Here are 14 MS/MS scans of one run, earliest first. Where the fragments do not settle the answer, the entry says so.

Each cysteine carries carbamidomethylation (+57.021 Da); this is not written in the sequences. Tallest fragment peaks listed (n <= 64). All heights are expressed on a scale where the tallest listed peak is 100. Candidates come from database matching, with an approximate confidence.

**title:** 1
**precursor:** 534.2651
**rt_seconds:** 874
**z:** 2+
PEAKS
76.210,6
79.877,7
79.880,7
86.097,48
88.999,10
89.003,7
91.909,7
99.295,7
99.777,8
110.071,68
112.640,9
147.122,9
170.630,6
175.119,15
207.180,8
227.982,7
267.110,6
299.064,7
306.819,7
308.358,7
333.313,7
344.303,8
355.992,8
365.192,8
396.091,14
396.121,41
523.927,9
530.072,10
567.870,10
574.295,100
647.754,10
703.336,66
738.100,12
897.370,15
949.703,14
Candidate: INHEGEVNR [low]
Neutral mass: 1066.516 Da
Ion assignments: immonium L/I at 86.097, immonium H at 110.071, y1 at 175.119, HE internal at 267.110, b3 at 365.192, y5 at 574.295, y6 at 703.336

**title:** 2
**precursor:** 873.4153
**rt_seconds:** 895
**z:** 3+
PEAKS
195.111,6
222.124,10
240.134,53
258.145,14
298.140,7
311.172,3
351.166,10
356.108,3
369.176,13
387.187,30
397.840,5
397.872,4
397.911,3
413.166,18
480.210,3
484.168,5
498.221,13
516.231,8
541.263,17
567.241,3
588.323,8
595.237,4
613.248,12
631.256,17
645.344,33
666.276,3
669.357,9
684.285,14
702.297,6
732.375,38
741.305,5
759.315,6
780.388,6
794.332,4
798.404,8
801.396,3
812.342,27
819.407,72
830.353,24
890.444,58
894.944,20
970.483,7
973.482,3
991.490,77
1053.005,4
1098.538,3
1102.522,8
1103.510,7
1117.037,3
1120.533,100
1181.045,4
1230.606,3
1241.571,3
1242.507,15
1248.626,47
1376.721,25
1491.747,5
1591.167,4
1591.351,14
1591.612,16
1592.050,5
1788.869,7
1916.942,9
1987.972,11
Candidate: no confident match
Neutral mass: 2617.224 Da

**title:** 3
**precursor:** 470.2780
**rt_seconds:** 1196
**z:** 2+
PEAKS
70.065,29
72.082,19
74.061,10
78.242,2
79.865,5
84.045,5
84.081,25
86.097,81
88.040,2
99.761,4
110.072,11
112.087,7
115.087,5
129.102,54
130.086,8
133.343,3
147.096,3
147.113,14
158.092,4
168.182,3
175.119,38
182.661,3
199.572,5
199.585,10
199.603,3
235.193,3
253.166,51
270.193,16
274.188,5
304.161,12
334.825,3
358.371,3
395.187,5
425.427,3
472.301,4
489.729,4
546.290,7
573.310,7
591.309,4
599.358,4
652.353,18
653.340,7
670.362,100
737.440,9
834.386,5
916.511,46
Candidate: LRPGNNLR [moderate]
Neutral mass: 938.541 Da
Ion assignments: immonium P at 70.065, immonium L/I at 86.097, immonium R-17 at 112.087, y1-17 at 158.092, y1 at 175.119, b2-17 at 253.166, b2 at 270.193, y5 at 573.310, b6 at 652.353, y6-17 at 653.340, y6 at 670.362

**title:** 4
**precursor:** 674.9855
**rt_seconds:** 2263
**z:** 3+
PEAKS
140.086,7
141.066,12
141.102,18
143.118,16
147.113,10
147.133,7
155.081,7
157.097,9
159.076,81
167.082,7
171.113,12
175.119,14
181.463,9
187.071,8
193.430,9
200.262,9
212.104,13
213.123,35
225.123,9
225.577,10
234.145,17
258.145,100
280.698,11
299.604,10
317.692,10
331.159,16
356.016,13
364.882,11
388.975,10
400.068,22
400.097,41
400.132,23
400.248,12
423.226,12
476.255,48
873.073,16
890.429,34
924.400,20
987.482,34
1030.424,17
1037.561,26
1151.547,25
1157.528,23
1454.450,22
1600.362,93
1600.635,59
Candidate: SAVAPPIDDDRPDYYNSK [high]
Intensity explained: 26%
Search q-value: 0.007
Neutral mass: 2021.935 Da
Ion assignments: b2-18 at 141.066, y1 at 147.113, b2 at 159.076, y2 at 234.145, b3 at 258.145, y3-17 at 331.159, PPID internal at 423.226, y9 at 1157.528

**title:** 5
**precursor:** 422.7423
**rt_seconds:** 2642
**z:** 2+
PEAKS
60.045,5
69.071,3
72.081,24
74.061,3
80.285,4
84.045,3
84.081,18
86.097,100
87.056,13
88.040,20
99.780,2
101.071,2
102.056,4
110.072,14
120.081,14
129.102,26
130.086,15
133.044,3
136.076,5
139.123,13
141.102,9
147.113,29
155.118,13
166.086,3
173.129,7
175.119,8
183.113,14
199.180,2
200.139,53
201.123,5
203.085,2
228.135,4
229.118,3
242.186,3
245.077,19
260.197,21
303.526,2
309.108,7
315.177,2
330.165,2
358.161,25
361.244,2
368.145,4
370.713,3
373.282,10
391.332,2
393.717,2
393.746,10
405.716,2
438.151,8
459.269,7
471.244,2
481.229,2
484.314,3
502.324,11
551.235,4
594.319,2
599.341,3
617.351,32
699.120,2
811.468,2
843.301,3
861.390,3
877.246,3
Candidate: NIDELLK [high]
Intensity explained: 65%
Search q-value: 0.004
Neutral mass: 843.470 Da
Ion assignments: immonium E-18 at 84.045, immonium K-17 at 84.081, immonium L/I at 86.097, a1 at 87.056, immonium D at 88.040, immonium E at 102.056, y1-18 at 129.102, y1-17 at 130.086, y1 at 147.113, a2 at 200.139, ID-28 internal at 201.123, b2 at 228.135, ID internal at 229.118, y2-18 at 242.186, DE internal at 245.077, y2 at 260.197, IDE internal at 358.161, y3 at 373.282, IDEL internal at 471.244, y4-18 at 484.314, y4 at 502.324, y5-18 at 599.341, y5 at 617.351

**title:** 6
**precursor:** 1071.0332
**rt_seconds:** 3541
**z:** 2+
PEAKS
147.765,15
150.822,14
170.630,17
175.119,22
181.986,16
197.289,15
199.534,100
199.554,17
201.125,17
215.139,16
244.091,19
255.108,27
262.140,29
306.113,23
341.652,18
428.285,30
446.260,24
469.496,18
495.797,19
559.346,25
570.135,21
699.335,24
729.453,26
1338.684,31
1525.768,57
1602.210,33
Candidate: TENGTLTSTDYTQAVIALDK [high]
Intensity explained: 27%
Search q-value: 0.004
Neutral mass: 2140.052 Da
Ion assignments: y2 at 262.140, y4 at 446.260, y5 at 559.346, b7-18 at 699.335, y7 at 729.453, y14 at 1525.768

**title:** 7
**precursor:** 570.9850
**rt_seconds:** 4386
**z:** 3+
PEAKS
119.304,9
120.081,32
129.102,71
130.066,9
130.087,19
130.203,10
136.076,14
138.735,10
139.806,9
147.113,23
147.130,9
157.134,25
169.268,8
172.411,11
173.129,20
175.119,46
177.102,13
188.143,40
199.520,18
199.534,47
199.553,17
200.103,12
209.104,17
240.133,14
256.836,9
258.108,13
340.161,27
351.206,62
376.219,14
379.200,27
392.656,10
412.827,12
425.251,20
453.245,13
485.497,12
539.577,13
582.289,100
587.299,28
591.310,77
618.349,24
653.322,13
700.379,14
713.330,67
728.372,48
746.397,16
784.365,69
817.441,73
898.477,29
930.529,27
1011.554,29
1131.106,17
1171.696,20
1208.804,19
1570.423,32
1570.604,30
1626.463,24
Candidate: IDEKITLTPGKPNER [low]
Neutral mass: 1709.933 Da
Ion assignments: y1 at 175.119, b6 at 700.379, y8 at 898.477, b9 at 1011.554

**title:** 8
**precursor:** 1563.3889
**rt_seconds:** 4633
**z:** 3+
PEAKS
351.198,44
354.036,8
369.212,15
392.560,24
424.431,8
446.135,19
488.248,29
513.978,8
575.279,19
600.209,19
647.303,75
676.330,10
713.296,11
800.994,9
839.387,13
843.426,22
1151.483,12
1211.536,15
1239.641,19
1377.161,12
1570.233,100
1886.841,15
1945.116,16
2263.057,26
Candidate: no confident match
Neutral mass: 4687.145 Da

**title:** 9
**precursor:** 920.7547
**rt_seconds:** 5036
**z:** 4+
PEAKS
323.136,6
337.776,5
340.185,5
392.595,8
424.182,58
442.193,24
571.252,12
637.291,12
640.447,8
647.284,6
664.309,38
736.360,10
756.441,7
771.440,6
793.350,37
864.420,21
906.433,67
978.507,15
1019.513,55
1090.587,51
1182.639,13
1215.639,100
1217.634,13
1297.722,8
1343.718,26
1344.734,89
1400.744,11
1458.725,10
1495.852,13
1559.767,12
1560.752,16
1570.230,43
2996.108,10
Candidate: unknown
Neutral mass: 3678.990 Da

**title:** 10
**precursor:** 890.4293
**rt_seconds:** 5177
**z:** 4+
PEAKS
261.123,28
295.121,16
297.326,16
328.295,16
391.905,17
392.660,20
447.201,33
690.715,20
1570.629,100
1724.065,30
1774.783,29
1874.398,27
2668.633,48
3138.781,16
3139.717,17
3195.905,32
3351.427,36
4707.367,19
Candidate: no confident match
Neutral mass: 3557.688 Da

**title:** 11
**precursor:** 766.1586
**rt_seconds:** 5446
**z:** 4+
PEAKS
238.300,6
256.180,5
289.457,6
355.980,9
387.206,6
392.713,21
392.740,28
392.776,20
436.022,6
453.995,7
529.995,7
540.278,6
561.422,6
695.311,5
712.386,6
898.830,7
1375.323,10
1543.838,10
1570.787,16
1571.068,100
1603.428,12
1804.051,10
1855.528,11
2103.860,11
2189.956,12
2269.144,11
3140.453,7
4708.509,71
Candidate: no peptide assigned
Neutral mass: 3060.605 Da

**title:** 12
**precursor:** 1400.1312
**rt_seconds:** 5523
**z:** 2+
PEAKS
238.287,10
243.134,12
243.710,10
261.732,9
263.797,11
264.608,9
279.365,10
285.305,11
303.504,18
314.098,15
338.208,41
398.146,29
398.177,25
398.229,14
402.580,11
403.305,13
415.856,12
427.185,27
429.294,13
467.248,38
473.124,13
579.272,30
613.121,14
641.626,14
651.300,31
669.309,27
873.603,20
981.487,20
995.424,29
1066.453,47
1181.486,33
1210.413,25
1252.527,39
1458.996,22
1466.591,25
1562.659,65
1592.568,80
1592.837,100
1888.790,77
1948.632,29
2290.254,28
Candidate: [Gln->pyro-Glu]-QLLEDSLQAQQYFADASEAESWMR [high]
Intensity explained: 36%
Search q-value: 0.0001
Neutral mass: 2798.248 Da
Ion assignments: b3 at 338.208, b4 at 467.248, y4 at 579.272, b6-18 at 651.300, b6 at 669.309, b9 at 981.487, y8 at 995.424, y9 at 1066.453, y10 at 1181.486, y11 at 1252.527, y13 at 1562.659

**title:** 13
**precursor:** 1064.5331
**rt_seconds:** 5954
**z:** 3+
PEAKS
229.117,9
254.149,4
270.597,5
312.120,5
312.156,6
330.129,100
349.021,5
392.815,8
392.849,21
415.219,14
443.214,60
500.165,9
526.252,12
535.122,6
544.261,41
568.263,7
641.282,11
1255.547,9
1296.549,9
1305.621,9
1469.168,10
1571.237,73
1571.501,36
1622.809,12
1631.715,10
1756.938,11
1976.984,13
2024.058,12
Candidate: [Acetyl]-TADLTDESLFPIAILIDELRNEEM[Oxidation]QTR [low]
Neutral mass: 3190.577 Da
Ion assignments: DL internal at 229.117, b3-18 at 312.120, b3 at 330.129, a4 at 415.219, b4 at 443.214, b5-18 at 526.252, b5 at 544.261, b6-18 at 641.282

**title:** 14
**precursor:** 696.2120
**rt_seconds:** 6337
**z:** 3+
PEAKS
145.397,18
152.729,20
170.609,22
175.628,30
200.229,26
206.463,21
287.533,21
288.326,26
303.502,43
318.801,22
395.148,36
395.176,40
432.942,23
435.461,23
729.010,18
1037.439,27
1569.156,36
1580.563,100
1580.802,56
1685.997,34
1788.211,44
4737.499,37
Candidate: no confident match
Neutral mass: 2085.614 Da

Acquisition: Source organism: Schistosoma mansoni. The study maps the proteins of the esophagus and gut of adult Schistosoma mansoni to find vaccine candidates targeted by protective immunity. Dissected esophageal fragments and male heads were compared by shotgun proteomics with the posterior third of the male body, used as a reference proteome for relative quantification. Digestion of the proteins employed trypsin.